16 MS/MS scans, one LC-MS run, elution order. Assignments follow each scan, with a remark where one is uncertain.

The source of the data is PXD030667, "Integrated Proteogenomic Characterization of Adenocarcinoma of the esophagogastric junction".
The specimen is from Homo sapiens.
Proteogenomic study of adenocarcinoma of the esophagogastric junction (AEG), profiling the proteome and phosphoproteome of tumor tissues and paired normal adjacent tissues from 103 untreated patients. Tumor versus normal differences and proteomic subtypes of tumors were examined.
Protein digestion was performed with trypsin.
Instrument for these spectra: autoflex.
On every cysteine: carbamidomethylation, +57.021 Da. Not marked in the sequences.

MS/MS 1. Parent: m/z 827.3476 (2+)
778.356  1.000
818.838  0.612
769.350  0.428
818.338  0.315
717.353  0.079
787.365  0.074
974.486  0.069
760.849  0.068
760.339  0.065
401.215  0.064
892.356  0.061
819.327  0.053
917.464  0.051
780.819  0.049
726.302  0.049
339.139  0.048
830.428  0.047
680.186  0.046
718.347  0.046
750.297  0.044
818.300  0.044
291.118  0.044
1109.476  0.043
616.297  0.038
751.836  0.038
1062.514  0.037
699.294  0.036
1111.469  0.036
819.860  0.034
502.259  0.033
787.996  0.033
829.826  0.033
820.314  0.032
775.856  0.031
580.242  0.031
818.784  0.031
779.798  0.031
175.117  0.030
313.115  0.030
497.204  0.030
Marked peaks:
175.117  y(1)+
401.215  y(3)+
502.259  y(4)+
616.297  y(5)+
717.353  y(6)+
830.428  y(7)+
917.464  y(8)+
974.486  y(9)+
339.139  b(3)+
750.297  y(14)-NH3++
778.356  p-H3PO4++
818.338  p-H2O++
818.838  p-NH3++
Potential peptides:
- HSNS(ph)SSGSLTNTPER (long shot)
- HSNSSS(ph)GSLTNTPER (long shot)
- HSNSS(ph)SGSLTNTPER (long shot)

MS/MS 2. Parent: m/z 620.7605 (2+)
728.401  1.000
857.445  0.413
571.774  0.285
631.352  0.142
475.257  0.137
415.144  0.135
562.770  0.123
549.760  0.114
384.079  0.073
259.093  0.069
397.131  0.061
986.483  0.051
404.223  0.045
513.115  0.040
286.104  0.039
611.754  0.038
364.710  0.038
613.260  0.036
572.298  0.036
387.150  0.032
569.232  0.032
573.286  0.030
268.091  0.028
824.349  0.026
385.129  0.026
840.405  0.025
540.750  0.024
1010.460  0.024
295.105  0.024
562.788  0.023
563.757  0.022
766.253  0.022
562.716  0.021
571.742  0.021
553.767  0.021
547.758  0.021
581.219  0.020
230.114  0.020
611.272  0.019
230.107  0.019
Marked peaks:
404.223  y(3)+
475.257  y(4)+
631.352  y(6)+
728.401  y(7)+
364.710  y(7)++
857.445  y(8)+
986.483  y(9)+
384.079  b(3)+
513.115  b(4)+
766.253  b(7)+
840.405  y(8)-NH3+
286.104  b(3)-H3PO4+
415.144  b(4)-H3PO4+
571.774  p-H3PO4++
611.754  p-H2O++
230.114  int TQ
259.093  int EE
Potential peptides:
- S(ph)SEEPGVATQR (likely)
- SS(ph)EEPGVATQR (long shot)

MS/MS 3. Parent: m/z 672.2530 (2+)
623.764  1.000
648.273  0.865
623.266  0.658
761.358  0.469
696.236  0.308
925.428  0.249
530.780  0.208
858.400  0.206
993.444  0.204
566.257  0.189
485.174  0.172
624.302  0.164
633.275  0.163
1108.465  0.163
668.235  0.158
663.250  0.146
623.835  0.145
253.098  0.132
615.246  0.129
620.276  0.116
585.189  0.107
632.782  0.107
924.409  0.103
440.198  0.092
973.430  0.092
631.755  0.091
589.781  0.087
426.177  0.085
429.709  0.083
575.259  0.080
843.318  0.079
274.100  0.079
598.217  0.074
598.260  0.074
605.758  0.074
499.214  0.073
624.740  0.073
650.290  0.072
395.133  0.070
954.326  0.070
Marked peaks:
648.273  y(5)+
761.358  y(6)+
924.409  y(7)+
696.236  b(5)+
993.444  y(8)-H3PO4+
1108.465  y(9)-H3PO4+
485.174  b(4)-H3PO4+
598.260  b(5)-H3PO4+
623.266  p-H3PO4++
663.250  p-H2O++
623.764  p-H3PO4++ iso1
Potential peptides:
- HDS(ph)YIPCSER (near certain)
Elemental formula: C52H79N16O22PS | Order not fixed by the main ion series: H1-S3, P6-R10

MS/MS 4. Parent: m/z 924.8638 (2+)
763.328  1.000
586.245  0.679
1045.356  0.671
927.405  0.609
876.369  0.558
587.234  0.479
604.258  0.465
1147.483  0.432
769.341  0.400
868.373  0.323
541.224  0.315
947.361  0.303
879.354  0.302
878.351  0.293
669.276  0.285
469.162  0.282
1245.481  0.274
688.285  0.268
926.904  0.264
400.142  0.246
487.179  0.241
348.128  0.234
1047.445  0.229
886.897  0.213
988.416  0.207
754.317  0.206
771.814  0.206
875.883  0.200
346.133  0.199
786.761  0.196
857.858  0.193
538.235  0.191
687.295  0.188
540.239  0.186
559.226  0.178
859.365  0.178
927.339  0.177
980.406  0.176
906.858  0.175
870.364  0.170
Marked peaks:
763.328  y(6)+
878.351  y(7)+
1045.356  y(8)+
1245.481  y(10)+
604.258  b(6)+
1147.483  y(10)-H3PO4+
400.142  b(4)-H2O+
487.179  b(5)-H2O+
586.245  b(6)-H2O+
587.234  b(6)-NH3+
687.295  b(7)-H2O+
688.285  b(7)-NH3+
988.416  b(10)-H3PO4+
875.883  p-H3PO4++
879.354  y(7)+ iso1
Potential peptides:
- ENSSSVTVS(ph)DPEM(ox)ENK (very likely)
Elemental formula: C69H114N19O36PS | Order not fixed by the main ion series: E1-V6, T7-V8, P11-K16

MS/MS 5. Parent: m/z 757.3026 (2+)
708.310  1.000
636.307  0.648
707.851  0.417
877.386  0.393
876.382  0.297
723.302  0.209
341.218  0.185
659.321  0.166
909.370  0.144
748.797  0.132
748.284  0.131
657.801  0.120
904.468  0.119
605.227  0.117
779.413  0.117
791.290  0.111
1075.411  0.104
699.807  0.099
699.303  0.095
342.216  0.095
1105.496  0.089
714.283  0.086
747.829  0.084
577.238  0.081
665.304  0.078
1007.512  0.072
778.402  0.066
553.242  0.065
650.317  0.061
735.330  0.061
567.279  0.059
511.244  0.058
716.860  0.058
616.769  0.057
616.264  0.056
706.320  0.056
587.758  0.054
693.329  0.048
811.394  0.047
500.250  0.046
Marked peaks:
341.218  y(3)+
723.302  y(7)+
909.370  y(9)+
1105.496  y(11)+
553.242  y(11)++
605.227  b(6)+
791.290  b(8)+
811.394  y(9)-H3PO4+
1007.512  y(11)-H3PO4+
587.758  y(12)-H3PO4++
616.264  y(13)-H3PO4++
693.329  b(8)-H3PO4+
1075.411  b(12)-H3PO4+
577.238  a(6)+
708.310  p-H3PO4++
748.284  p-H2O++
748.797  p-NH3++
616.769  y(13)-H3PO4++ iso1
Potential peptides:
- SPGS(ph)PVGEGTGS(ph)PPK (likely)
- S(ph)PGSPVGEGTGS(ph)PPK (long shot)
- SPGS(ph)PVGEGT(ph)GSPPK (long shot)

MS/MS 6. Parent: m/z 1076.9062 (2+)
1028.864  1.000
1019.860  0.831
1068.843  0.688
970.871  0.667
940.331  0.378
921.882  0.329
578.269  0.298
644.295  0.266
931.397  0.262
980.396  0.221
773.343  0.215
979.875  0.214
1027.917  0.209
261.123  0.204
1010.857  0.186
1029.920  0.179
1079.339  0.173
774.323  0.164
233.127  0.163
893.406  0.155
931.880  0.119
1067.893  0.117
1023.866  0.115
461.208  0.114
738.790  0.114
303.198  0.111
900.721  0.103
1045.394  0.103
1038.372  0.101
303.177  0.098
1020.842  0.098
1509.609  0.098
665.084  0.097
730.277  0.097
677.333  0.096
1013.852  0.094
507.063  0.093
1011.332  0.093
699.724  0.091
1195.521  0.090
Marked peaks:
578.269  y(5)+
677.333  y(6)+
893.406  y(8)+
261.123  b(2)+
233.127  a(2)+
1027.917  p-H3PO4++
1067.893  p-H2O++
Potential peptides:
- M(ox)LAESDES(ph)GDEESVSQTDK (likely)
- M(ox)LAES(ph)DESGDEESVSQTDK (long shot)
- M(ox)LAESDESGDEES(ph)VSQTDK (long shot)

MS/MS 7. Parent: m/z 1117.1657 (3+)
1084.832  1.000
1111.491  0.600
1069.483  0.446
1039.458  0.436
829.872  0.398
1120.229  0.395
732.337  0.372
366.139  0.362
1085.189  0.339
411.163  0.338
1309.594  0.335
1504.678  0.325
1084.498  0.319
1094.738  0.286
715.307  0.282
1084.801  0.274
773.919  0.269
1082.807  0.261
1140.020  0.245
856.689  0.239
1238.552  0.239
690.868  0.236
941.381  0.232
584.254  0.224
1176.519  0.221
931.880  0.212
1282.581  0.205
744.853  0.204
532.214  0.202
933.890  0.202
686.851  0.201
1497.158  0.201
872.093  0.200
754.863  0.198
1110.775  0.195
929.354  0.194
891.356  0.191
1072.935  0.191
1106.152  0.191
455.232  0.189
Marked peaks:
411.163  y(3)+
584.254  y(9)++
1039.458  y(17)++
1309.594  y(23)++
732.337  b(7)+
744.853  y(12)-H2O++
715.307  b(7)-NH3+
1504.678  b(28)-H3PO4++
1084.498  p-H3PO4+++
1111.491  p-NH3+++
1084.832  p-H3PO4+++ iso1
Potential peptides:
- SGLSCQVGSATSHPVSCQEPIDEDQRIS(ph)PK (toss-up)

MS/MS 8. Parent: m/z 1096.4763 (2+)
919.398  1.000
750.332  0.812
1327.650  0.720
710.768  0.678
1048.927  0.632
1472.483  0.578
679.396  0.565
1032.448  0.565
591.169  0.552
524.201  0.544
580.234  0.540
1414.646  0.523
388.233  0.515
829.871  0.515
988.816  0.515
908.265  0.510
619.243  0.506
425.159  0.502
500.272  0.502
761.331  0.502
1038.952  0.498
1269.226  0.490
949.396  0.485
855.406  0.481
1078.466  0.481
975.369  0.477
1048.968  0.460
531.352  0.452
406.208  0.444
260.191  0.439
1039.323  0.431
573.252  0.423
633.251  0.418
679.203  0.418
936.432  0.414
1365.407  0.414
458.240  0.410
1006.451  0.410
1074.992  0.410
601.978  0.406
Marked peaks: nothing assigned
Potential peptides:
- GLSSPEQS(ph)PGTVEENVDNPR (long shot)
- GLSS(ph)PEQSPGTVEENVDNPR (long shot)

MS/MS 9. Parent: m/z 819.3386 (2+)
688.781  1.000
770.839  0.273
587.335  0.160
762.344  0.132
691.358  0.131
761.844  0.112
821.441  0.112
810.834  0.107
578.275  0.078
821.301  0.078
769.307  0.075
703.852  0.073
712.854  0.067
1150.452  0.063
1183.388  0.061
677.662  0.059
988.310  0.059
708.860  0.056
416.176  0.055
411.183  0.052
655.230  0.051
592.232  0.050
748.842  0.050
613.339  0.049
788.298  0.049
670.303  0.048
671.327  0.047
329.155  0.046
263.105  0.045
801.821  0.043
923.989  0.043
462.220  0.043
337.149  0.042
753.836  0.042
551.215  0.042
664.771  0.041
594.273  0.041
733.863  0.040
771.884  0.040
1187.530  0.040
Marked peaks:
578.275  y(6)+
691.358  y(7)+
1150.452  y(10)+
688.781  y(12)++
810.834  p-NH3++
Potential peptides:
- FNPETDY(ph)LTGTDGK (toss-up)
- FNPET(ph)DYLTGTDGK (toss-up)

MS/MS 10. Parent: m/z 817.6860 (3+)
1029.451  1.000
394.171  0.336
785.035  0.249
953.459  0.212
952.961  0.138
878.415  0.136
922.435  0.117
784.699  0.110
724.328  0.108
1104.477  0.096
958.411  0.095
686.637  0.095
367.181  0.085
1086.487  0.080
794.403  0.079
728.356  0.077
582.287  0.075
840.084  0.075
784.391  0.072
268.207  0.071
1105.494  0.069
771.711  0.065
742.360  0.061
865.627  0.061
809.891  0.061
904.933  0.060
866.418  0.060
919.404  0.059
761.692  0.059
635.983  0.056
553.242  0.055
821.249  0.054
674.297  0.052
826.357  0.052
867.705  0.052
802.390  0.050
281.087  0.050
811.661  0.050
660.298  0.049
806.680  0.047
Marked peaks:
1104.477  y(10)+
1029.451  y(18)++
686.637  y(18)+++
724.328  y(19)+++
281.087  b(2)+
394.171  b(3)+
674.297  b(11)++
785.035  p-H3PO4+++
Potential peptides:
- S(ph)LLPEEDRNNVGEGEEEELGR (toss-up)

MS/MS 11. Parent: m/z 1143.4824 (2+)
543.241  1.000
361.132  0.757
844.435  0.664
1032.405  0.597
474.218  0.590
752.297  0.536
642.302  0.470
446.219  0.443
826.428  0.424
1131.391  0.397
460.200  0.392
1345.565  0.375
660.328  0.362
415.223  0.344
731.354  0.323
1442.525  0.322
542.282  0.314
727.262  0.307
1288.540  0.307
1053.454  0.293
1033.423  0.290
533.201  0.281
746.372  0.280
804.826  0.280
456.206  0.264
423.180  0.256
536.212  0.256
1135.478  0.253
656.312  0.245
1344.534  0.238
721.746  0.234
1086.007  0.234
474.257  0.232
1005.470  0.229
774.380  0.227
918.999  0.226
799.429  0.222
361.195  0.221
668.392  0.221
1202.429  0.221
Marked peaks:
536.212  y(5)+
752.297  y(7)+
1442.525  y(15)+
361.132  b(4)+
474.218  b(5)+
844.435  b(9)+
1032.405  y(11)-H3PO4+
1344.534  y(15)-H3PO4+
804.826  y(17)-H2O++
456.206  b(5)-H2O+
642.302  b(7)-H2O+
826.428  b(9)-H2O+
446.219  a(5)+
Potential peptides:
- ASSDIVSLAGPSAGPGS(ph)SEGGCSR (likely)
- ASSDIVSLAGPS(ph)AGPGSSEGGCSR (long shot)
- ASSDIVSLAGPSAGPGSS(ph)EGGCSR (long shot)

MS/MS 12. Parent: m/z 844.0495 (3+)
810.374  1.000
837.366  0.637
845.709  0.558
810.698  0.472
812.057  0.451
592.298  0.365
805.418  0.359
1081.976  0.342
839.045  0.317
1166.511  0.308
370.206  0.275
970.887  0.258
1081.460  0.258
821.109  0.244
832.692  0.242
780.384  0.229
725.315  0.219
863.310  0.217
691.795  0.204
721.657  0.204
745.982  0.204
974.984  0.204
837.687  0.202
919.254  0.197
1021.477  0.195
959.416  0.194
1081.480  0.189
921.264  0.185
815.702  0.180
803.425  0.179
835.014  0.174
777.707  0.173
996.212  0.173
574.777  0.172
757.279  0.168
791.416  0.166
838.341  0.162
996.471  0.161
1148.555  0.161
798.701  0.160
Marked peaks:
1148.555  y(10)+
574.777  y(10)++
1166.511  y(20)++
370.206  b(4)+
691.795  b(12)++
Potential peptides:
- VVGNPFDS(ph)KTEQGPQVDETQFK (long shot)
- VVGNPFDSKT(ph)EQGPQVDETQFK (long shot)

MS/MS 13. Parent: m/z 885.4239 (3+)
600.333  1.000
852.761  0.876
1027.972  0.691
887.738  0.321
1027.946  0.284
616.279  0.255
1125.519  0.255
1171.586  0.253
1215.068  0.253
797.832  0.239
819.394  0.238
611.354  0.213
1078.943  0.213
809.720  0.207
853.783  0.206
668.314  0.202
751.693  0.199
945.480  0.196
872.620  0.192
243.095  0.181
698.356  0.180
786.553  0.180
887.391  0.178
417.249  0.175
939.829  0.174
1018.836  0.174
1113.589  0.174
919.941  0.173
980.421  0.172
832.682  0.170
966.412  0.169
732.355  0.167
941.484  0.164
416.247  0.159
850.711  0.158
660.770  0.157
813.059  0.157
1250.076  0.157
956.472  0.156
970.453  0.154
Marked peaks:
416.247  y(4)+
600.333  y(6)+
698.356  y(13)++
970.453  b(16)++
1027.972  b(17)++
852.761  p-H3PO4+++
Potential peptides:
- RAS(ph)LEEIENHPWLQGVDPSPATK (toss-up)

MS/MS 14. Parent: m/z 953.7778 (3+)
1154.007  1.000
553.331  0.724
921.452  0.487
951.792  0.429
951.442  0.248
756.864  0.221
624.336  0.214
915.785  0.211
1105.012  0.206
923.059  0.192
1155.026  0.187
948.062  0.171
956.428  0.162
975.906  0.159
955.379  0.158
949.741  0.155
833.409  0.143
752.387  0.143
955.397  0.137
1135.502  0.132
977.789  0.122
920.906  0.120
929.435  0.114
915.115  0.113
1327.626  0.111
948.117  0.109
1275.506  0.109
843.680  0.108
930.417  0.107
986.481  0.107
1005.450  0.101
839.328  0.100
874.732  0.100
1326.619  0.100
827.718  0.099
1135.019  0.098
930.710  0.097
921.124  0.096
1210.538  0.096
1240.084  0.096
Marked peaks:
624.336  y(6)+
752.387  y(7)+
1154.007  y(21)++
1210.538  y(22)++
553.331  b(6)+
1105.012  y(21)-H3PO4++
921.124  p-H3PO4+++
948.117  p-NH3+++
Potential peptides:
- APASLLPPAPEHS(ph)PPSS(ph)PLTQPPEGPK (long shot)
- APASLLPPAPEHSPPSS(ph)PLT(ph)QPPEGPK (long shot)
- APASLLPPAPEHS(ph)PPSSPLT(ph)QPPEGPK (long shot)
- APASLLPPAPEHSPPS(ph)S(ph)PLTQPPEGPK (long shot)

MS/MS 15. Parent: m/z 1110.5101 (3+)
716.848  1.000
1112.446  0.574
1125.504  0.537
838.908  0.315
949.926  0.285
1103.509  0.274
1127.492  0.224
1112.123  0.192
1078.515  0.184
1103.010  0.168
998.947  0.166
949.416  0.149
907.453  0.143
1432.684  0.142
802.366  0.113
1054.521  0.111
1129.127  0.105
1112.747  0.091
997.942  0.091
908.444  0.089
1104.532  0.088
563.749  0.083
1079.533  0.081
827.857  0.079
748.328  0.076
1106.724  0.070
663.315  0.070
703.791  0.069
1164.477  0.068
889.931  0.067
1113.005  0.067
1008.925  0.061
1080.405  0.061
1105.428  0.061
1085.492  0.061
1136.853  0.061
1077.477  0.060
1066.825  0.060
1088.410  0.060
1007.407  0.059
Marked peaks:
1125.504  y(11)+
1432.684  y(14)+
716.848  y(14)++
838.908  y(16)++
949.416  b(18)++
997.942  b(19)++
1103.010  b(21)++
949.926  b(18)++ iso1
1103.509  b(21)++ iso1
Potential peptides:
- VGGVS(ph)PEEHPAPEVSTPFPPLPPEPEGGGEEK (long shot)
- VGGVSPEEHPAPEVST(ph)PFPPLPPEPEGGGEEK (long shot)
- VGGVSPEEHPAPEVS(ph)TPFPPLPPEPEGGGEEK (long shot)

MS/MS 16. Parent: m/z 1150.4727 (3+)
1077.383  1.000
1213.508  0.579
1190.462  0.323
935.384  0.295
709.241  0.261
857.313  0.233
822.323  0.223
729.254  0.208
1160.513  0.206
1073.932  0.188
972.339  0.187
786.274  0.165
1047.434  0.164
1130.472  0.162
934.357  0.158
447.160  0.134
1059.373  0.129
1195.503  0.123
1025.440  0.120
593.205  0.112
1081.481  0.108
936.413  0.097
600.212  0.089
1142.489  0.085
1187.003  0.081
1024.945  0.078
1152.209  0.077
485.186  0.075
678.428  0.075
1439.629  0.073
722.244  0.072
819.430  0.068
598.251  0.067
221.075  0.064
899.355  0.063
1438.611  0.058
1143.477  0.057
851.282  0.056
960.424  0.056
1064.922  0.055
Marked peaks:
221.075  y(2)+
593.205  y(6)+
722.244  y(7)+
851.282  y(8)+
1077.383  y(10)+
1190.462  y(11)+
447.160  b(4)+
1142.489  b(11)+
1213.508  b(12)+
1438.611  b(14)+
1059.373  y(10)-H2O+
1195.503  b(12)-H2O+
485.186  int PEEE
600.212  int PEEED
709.241  int PDSS(ph)LE
729.254  int PEEEDE
Potential peptides:
- APPT(ph)PPPSTDTAPQPDSS(ph)LEILPEEEDEGADS (toss-up)
- APPT(ph)PPPSTDTAPQPDS(ph)SLEILPEEEDEGADS (long shot)